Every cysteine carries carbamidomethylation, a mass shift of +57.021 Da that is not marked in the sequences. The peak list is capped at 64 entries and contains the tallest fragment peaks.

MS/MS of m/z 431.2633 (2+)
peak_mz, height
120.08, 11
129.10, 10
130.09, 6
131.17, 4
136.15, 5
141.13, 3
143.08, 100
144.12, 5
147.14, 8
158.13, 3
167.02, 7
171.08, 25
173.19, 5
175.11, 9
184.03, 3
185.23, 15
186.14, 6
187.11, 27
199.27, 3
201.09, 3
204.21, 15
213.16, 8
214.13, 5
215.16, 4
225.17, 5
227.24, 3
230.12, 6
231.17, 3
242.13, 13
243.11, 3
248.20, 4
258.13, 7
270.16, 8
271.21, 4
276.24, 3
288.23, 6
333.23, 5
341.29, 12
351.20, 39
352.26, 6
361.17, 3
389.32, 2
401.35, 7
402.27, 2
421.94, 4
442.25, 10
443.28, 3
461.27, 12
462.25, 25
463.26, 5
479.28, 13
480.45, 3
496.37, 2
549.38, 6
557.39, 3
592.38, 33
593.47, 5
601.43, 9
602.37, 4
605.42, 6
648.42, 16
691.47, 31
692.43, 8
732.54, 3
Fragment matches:
120.08	F immonium
129.10	y1-H2O
143.08	a2
147.14	y1
171.08	b2
187.11	y2-NH3
204.21	y2
242.13	a3
270.16	b3
333.23	y3-H2O
351.20	y3
352.26	y3 13C
461.27	y4-H2O
462.25	y4-NH3
463.26	y4-NH3 13C
479.28	y4
480.45	y4 13C
592.38	y5
593.47	y5 13C
691.47	y6
692.43	y6 13C
Shortlist: {"GIVLQFGK": "almost certain, 99%"}
Mods: none | Theoretical neutral mass: 860.5120 Da | Precursor error: +0.1 ppm | Matched intensity: 63% | Backbone bonds with an ion: 6 of 7 | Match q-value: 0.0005 | Neutral mass: 860.512 Da | Stretches of unproven order: G1-I2

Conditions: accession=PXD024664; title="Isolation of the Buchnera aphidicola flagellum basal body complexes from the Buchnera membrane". Origin (species): Buchnera aphidicola str. APS (Acyrthosiphon pisum). Recorded for this sample: strain: APS (symbiont of Acyrthosiphon pisum); material: Buchnera cells isolated from pea aphids; host: Acyrthosiphon pisum line LSR1, 4th instar. Digested with trypsin. Analysis was carried out on Orbitrap Fusion. Expect fragment mass errors of up to 0.5 m/z.